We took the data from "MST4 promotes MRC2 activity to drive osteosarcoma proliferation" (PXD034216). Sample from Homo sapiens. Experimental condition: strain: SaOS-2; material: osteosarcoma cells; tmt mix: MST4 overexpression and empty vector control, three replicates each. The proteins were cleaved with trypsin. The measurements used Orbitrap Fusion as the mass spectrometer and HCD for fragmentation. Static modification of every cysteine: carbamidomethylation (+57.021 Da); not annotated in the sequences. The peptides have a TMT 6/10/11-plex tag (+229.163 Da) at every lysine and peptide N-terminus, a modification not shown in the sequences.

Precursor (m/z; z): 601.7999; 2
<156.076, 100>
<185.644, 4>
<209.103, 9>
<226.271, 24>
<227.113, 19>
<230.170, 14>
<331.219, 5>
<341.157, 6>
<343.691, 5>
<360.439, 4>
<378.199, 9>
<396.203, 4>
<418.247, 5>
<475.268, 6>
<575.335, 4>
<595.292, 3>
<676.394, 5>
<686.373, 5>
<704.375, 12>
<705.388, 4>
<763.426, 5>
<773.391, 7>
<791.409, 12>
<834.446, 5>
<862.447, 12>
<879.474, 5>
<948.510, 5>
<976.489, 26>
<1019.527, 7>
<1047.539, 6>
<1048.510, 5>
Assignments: [(156.076, "y1"), (227.113, "y2"), (341.157, "y3"), (331.219, "b1"), (418.247, "b2"), (475.268, "b3"), (704.375, "b5"), (791.409, "b6"), (862.447, "b7"), (976.489, "b8"), (1047.539, "b9"), (209.103, "y2-H2O"), (686.373, "b5-H2O"), (773.391, "b6-H2O"), (834.446, "a7"), (1019.527, "a9"), (230.170, "tag ion")]
Sequences that fit:
  TSGQTSANAH, confident, 99%
Modified residues: only the fixed ones; Formula: C45[13C]4H80N15[15N]O19; Monoisotopic mass: 1201.5890 Da; Precursor mass error: -3.1 ppm; Backbone bonds with an ion: 8 of 9; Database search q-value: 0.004; Protein match: Kinesin-like protein KIF2A (KIF2A, O00139); Protein's organism: Homo sapiens; Observed mass: 1201.585 Da